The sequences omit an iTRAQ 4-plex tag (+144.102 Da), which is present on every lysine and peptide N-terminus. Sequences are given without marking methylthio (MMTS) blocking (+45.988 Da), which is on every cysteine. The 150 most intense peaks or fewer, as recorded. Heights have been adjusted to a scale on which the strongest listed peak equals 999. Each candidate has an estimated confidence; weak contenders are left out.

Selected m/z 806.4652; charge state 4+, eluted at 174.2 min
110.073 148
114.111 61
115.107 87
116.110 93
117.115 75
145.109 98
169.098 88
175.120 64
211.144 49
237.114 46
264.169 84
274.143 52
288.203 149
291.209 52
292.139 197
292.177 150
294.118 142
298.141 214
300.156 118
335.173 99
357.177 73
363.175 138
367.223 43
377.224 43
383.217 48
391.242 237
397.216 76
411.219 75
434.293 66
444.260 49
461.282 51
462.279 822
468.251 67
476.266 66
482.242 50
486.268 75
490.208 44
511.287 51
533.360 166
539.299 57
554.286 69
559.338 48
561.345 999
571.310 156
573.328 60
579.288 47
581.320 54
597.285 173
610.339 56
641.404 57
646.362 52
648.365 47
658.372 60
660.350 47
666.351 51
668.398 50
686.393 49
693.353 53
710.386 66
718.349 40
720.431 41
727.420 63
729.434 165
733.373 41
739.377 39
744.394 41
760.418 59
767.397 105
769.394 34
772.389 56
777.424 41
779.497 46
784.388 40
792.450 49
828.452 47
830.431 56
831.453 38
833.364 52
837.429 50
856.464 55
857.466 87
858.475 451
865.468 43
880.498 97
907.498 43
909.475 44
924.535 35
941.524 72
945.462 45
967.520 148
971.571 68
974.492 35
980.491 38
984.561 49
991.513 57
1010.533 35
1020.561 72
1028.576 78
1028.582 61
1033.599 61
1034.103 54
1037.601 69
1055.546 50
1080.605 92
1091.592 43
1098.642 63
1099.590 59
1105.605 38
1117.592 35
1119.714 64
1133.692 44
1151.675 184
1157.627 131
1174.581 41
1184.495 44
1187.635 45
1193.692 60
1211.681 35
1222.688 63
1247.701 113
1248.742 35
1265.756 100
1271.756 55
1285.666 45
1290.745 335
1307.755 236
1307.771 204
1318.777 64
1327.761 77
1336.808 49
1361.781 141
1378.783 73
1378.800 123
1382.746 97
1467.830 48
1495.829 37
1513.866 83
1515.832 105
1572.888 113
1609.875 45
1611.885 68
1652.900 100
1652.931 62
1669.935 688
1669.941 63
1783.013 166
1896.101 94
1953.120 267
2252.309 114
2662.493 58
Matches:
  FVAVPAELGEIGILPGHAPLLSGLRPGELR (prob. 0.99)
Modified residues: only the fixed ones
Elemental formula: C146[13C]3H244N39[15N]O39
Calculated monoisotopic mass: 3221.8410 Da
Explained intensity: 53%
Species: Acidithiobacillus ferrooxidans
Precursor neutral mass: 3221.832 Da
Identified fragments: 110.07 immonium H, 114.11 reporter ion, 115.11 reporter ion, 116.11 reporter ion, 117.12 reporter ion, 145.11 whole tag, 175.12 y1, 211.14 internal-LP, 288.20 y2, 292.14 internal-PGH, 292.18 b1, 357.18 internal-GEIG, 363.18 internal-PGHA, 391.24 b2, 411.22 internal-PAEL, 434.29 a3, 462.28 b3, 554.29 y5-NH3, 561.35 b4, 571.31 y5, 597.29 internal-PAELGE, 710.39 y6-NH3, 727.42 y6, 729.43 b6, 858.48 b7, 880.50 y8-NH3, 967.52 y9-NH3, 971.57 b8, 984.56 y9, 1028.58 b9, 1033.60 y20++, 1034.10 y20++ isotope, 1080.61 y10-NH3, 1157.63 b10, 1193.69 y11-NH3, 1247.70 y24++, 1290.75 y12-NH3, 1307.77 y12, 1327.76 b12, 1361.78 y13-NH3, 1378.80 y13, 1515.83 b29-H2O++, 1572.89 y15, 1652.93 y16-NH3, 1669.94 y16, 1783.01 y17, 1896.10 y18, 1953.12 y19, 2252.31 y22, 2662.49 y26

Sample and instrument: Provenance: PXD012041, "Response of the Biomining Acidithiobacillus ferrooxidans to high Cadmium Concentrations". The sample originates from Acidithiobacillus ferrooxidans ATCC 53993. Protease: trypsin. Tandem mass spectra were obtained on TripleTOF 5600.